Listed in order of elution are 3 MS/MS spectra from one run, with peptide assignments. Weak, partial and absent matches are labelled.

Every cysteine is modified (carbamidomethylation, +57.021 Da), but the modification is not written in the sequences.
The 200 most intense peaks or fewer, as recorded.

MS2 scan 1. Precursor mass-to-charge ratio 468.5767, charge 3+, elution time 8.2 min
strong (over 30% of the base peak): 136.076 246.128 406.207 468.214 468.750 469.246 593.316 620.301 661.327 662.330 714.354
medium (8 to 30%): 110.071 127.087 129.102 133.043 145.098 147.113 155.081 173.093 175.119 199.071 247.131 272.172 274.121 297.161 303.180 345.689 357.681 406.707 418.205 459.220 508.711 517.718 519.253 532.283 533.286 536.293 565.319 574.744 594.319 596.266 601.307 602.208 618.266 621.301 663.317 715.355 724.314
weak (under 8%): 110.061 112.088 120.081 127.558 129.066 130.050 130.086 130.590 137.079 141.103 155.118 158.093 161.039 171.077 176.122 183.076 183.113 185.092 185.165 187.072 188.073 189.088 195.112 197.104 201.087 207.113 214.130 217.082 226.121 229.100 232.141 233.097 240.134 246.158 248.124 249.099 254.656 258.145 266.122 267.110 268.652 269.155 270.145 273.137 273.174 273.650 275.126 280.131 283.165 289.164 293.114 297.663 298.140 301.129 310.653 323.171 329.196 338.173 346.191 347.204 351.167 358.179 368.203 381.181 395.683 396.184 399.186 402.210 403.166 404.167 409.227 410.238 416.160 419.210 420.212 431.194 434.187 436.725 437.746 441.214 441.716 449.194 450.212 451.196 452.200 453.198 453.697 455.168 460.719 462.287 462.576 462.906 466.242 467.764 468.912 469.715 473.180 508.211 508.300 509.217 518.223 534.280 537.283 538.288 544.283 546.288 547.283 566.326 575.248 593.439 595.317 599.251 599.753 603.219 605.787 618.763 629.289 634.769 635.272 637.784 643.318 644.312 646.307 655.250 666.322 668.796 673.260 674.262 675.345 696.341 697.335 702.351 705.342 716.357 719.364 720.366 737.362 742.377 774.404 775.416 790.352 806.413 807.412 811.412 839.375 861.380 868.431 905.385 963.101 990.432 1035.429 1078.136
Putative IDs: unidentified

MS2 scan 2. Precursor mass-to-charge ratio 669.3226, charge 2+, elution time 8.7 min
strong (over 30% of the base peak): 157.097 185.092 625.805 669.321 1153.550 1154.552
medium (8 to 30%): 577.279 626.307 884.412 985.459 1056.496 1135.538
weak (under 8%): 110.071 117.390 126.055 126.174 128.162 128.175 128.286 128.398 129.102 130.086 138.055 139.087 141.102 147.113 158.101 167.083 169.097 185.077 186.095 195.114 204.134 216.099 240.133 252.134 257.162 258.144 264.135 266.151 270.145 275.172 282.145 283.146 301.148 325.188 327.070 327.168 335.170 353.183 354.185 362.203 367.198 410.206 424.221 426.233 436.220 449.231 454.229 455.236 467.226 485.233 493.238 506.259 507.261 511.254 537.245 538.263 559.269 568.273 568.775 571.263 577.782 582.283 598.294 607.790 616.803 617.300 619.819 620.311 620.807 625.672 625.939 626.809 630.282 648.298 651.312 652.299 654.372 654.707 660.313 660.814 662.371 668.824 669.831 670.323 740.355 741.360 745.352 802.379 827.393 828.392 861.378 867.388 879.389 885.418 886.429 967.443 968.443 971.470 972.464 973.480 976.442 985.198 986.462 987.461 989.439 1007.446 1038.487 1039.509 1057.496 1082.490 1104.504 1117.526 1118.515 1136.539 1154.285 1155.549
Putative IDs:
1. SPPATGSAYGSSQK - 99%
Identified fragments: y1-H2O 129.10 | y1-NH3 130.09 | int PA-CO 141.10 | y1 147.11 | a2 157.10 | a2 isotope 158.10 | b2-H2O 167.08 | int PA 169.10 | b2 185.09 | b2 isotope 186.10 | int PP 195.11 | int SQ 216.10 | int PAT-H2O 252.13 | y2-H2O 257.16 | y2-NH3 258.14 | b3-H2O 264.14 | int PPA 266.15 | int PAT 270.15 | y2 275.17 | b3 282.15 | b3 isotope 283.15 | a4 325.19 | int PATG 327.17 | b4-H2O 335.17 | b4 353.18 | b4 isotope 354.19 | y3 362.20 | int PPAT 367.20 | int PPATG 424.22 | a5 426.23 | b5-H2O 436.22 | y4 449.23 | b5 454.23 | b5 isotope 455.24 | int PATGSA 485.23 | y10^2 493.24 | y5 506.26 | y5 isotope 507.26 | b6 511.25 | y12-H2O^2 568.27 | y12-H2O^2 isotope 568.78 | y12^2 577.28 | y12^2 isotope 577.78 | y13-H2O^2 616.80 | y13-H2O^2 isotope 617.30 | y13^2 625.81 | y13^2 isotope 626.31 | y13^2 2nd isotope 626.81 | b8-H2O 651.31 | y6-NH3 652.30 | precursor-H2O^2 660.31 | precursor-H2O^2 isotope 660.81 | precursor^2 669.32 | y7 740.36 | y7 isotope 741.36 | y8 827.39 | y8 isotope 828.39 | y9-NH3 867.39 | y9 884.41 | y9 isotope 885.42 | y9 2nd isotope 886.43 | y10-H2O 967.44 | y10-H2O isotope 968.44 | b11 976.44 | y10 985.46 | y10 isotope 986.46 | y10 2nd isotope 987.46 | y11-H2O 1038.49 | y11 1056.50 | y11 isotope 1057.50 | y12-H2O 1135.54 | y12-H2O isotope 1136.54 | y12 1153.55 | y12 isotope 1154.55 | y12 2nd isotope 1155.55

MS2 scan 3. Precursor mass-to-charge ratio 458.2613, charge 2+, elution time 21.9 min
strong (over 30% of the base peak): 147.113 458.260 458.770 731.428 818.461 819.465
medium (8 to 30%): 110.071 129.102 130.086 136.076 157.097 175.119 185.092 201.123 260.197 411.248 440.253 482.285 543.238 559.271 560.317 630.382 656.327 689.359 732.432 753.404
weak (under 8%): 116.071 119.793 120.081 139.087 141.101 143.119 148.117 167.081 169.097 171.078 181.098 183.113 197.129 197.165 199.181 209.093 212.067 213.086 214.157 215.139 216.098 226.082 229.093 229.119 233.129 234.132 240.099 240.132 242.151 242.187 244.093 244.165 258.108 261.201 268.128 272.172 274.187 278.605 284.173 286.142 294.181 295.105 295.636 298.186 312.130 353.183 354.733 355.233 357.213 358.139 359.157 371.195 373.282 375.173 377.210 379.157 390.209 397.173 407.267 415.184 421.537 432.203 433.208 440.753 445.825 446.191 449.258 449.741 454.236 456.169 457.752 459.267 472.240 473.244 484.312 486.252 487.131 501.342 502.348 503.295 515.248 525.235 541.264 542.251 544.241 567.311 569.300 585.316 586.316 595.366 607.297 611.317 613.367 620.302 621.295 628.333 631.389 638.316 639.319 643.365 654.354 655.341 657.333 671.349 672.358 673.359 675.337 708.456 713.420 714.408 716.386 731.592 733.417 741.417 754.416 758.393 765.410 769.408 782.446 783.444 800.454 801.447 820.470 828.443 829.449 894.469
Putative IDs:
1. PSTEQLLK - 90%
Identified fragments: y1-H2O 129.10 | y1-NH3 130.09 | y1 147.11 | y1 isotope 148.12 | a2 157.10 | b2-H2O 167.08 | b2 185.09 | int QL-CO 214.16 | int EQ-H2O 240.10 | int QL 242.15 | y2-H2O 242.19 | int EQ 258.11 | y2 260.20 | y2 isotope 261.20 | b3-H2O 268.13 | b3 286.14 | int EQL-H2O 353.18 | int QLL 355.23 | y6-H2O^2 357.21 | int TEQ 359.16 | int EQL 371.20 | y3 373.28 | b4-H2O 397.17 | b4 415.18 | int STEQ 446.19 | precursor-H2O^2 449.26 | precursor^2 458.26 | int TEQL 472.24 | int TEQL isotope 473.24 | y4-NH3 484.31 | y4 501.34 | y4 isotope 502.35 | a5 515.25 | b5-H2O 525.24 | b5 543.24 | b5 isotope 544.24 | a6 628.33 | y5 630.38 | y5 isotope 631.39 | b6-H2O 638.32 | b6 656.33 | b6 isotope 657.33 | y6-H2O 713.42 | y6-NH3 714.41 | y6 731.43 | y6 isotope 732.43 | a7 741.42 | b7 769.41 | y7-H2O 800.45 | y7 818.46 | y7 isotope 819.47 | y7 2nd isotope 820.47
Apparently also in the isolation window: DLEGLSQR, 2+, precursor 459.24. Ions: y1 175.12 | b2 229.12 | y3 390.21 | y4 503.30 | y5 560.32 | y6 689.36

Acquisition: Species sampled: Mus musculus. The study asks how loss of TNFα in muscle affects myoblast differentiation and which proteins in the TNFα pathway change. Primary myoblasts from floxed control and TNFα conditional knockout mice were differentiated for 2 days, and their nuclear and cytoplasmic proteins were profiled separately. Nuclear/cytoplasmic protein kit extraction, sonication, acetone precipitation, trypsin digestion, DTT/IAA; nanoLC (EASY-nLC 1200, 25 cm C18, 90 min gradient) on Orbitrap Exploris 480 with FAIMS (-45/-65 V), DDA top-25 HCD. The sample: material: primary myoblasts; genotype: floxed control (Tnf flox); time: 2 days differentiation; extract: nuclear protein fraction. The digest was prepared with trypsin. MS/MS on Orbitrap Exploris 480, fragmentation by HCD.